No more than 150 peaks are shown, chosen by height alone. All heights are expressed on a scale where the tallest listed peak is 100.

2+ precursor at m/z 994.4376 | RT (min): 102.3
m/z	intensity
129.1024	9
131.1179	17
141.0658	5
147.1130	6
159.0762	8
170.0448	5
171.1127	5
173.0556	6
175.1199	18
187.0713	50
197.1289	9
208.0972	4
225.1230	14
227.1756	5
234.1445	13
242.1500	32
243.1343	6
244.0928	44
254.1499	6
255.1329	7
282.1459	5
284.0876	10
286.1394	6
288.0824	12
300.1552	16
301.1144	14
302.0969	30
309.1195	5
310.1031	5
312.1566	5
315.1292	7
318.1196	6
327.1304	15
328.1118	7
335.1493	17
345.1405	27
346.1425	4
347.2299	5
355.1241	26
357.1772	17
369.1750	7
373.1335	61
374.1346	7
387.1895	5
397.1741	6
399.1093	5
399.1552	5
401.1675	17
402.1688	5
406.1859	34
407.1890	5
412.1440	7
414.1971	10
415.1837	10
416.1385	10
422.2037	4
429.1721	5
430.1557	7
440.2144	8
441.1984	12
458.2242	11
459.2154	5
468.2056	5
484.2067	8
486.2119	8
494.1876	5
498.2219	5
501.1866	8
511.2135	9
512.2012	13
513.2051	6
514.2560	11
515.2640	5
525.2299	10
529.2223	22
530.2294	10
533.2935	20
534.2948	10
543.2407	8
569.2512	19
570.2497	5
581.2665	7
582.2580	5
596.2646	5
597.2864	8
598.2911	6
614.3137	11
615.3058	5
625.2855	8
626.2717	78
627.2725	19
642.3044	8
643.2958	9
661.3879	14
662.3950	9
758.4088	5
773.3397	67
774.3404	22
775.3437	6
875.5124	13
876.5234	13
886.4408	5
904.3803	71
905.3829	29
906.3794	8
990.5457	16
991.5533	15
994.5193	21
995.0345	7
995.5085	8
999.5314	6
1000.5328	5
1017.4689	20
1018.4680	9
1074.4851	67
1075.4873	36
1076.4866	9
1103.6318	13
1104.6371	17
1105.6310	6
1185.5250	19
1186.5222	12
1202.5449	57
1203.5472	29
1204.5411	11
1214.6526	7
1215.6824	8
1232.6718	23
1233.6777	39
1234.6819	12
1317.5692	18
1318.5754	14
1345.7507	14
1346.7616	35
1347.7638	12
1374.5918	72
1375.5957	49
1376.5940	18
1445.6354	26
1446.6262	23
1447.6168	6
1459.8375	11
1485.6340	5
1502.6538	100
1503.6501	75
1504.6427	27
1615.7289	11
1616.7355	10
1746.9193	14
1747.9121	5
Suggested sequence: ADGEIGAGDQGLMFGYAC(cam)R (0.99)
Modified residues: carbamidomethylation on C18
Formula: C83H126N24O29S2
Monoisotopic mass: 1986.8564 Da
Mass error: +2.1 ppm
Explained intensity: 63%
Cleavages seen: 17 of 18
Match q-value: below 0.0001
From protein: S-adenosylmethionine synthase (metK, A0AAI8QG96)
Precursor neutral mass: 1986.861 Da
Residues the ladder does not order: A1-D2
Fragment matches: 1502.65 = y14; 626.27 = y5; 1503.65 = y14+i; 1374.59 = y12; 904.38 = y7; 773.34 = y6; 1074.49 = y9; 373.13 = b4; 1202.54 = y10; 187.07 = b2; 1375.60 = y12+i; 244.09 = b3; 1075.49 = y9+i; 406.19 = y3; 302.10 = internal DGE; 905.38 = y7+i; 1203.55 = y10+i; 345.14 = a4; 1504.64 = y14+2i; 355.12 = b4-18; 1445.64 = y13; 1446.63 = y13+i; 774.34 = y6+i; 1017.47 = y8; 569.25 = y4; 1185.53 = y10-17; 627.27 = y5+i; 1376.59 = y12+2i; 1317.57 = y11; 175.12 = y1; 335.15 = y2; 300.16 = internal GEI; 301.11 = internal GDQ; 225.12 = internal EI-18; 1318.58 = y11+i; 1186.52 = y10-17+i; 1615.73 = y15; 1204.54 = y10+2i; 1616.74 = y15+i; 284.09 = internal DGE-18; 525.23 = b6-18; 415.18 = internal DGEI; 1018.47 = y8+i; 1076.49 = y9+2i; 906.38 = y7+2i; 543.24 = b6; 159.08 = a2; 374.13 = b4+i; 318.12 = y2-17; 243.13 = internal EI; 775.34 = y6+2i; 173.06 = internal DG; 282.15 = internal GEI-18; 468.21 = b5-18; 1485.63 = y14-17; 407.19 = y3+i; 171.11 = internal IG; 570.25 = y4+i; 596.26 = b7-18; 346.14 = a4+i
Further peaks fit a co-eluting peptide: LQDGDIIEIDTLKGEISK/2 at m/z 994.04, with 147.11 = y1; 234.14 = y2; 242.15 = b2; 347.23 = y3; 357.18 = b3; 414.20 = b4; 529.22 = b5; 533.29 = y5; 642.30 = b6; 661.39 = y6; 990.55 = y9; 1103.63 = y10; 1232.67 = y11; 1345.75 = y12

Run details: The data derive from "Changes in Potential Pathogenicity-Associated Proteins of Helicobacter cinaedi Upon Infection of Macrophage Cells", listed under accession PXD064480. Organism(s): Helicobacter cinaedi CCUG 18818 = ATCC BAA-847. Sample details: strain: ATCC BAA-847. Digest: trypsin. These spectra were measured on Q Exactive HF.